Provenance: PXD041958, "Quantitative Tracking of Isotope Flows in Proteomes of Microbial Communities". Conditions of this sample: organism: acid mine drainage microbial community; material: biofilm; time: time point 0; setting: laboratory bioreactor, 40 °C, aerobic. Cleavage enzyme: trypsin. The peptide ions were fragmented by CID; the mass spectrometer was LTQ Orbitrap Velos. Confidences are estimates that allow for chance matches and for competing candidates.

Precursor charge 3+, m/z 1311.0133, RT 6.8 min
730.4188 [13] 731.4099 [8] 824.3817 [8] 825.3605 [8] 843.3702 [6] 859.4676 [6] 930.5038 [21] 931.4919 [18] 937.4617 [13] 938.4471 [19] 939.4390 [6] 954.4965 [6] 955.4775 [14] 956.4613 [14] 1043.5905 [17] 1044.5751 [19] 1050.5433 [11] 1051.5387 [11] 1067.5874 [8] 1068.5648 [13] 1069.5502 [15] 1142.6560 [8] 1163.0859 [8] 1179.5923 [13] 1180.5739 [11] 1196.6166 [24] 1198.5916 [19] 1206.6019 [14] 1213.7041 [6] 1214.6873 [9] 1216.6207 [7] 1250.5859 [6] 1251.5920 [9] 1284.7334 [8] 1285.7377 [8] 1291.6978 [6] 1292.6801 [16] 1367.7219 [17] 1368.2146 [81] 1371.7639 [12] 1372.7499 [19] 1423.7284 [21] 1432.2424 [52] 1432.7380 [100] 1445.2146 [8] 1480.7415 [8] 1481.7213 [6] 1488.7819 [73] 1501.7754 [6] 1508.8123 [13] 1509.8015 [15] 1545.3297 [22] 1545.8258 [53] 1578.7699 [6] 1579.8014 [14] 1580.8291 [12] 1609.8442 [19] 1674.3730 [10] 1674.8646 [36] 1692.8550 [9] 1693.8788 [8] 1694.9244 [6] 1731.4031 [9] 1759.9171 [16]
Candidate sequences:
#1 LGNQ(+0.98)GLEEIIQLPLSAEESSQ(+0.98)LAHSAAVIAEGISALNR (35%)
#2 LGN(+0.98)QGLEEIIQLPLSAEESSQ(+0.98)LAHSAAVIAEGISALNR (20%)
Same sequence; the site is what is uncertain.
Precursor neutral mass: 3930.018 Da
Fragment ions under the best match: 1432.7380 (y28++ isotope), 1368.2146 (y27++), 1488.7819 (y29++), 1545.8258 (y30++ isotope), 1432.2424 (y28++), 1674.8646 (y32++ isotope), 1196.6166 (b11), 1545.3297 (y30++), 1423.7284 (y28-NH3++), 930.5038 (y9), 938.4471 (b9-NH3), 1609.8442 (y31++), 1043.5905 (y10), 1292.6801 (b12-NH3), 955.4775 (b9), 1206.6019 (y24++), 937.4617 (b9-H2O), 1179.5923 (b11-NH3), 730.4188 (y7), 1068.5648 (b10), 1508.8123 (y15), 1371.7639 (y14), 1051.5387 (b10-NH3), 1050.5433 (b10-H2O), 1674.3730 (y32++), 825.3605 (b8-NH3), 1285.7377 (y13 isotope), 1284.7334 (y13), 1163.0859 (y23++), 1142.6560 (y11), 824.3817 (b8-H2O), 859.4676 (y8), 1213.7041 (y12), 1291.6978 (b12-H2O)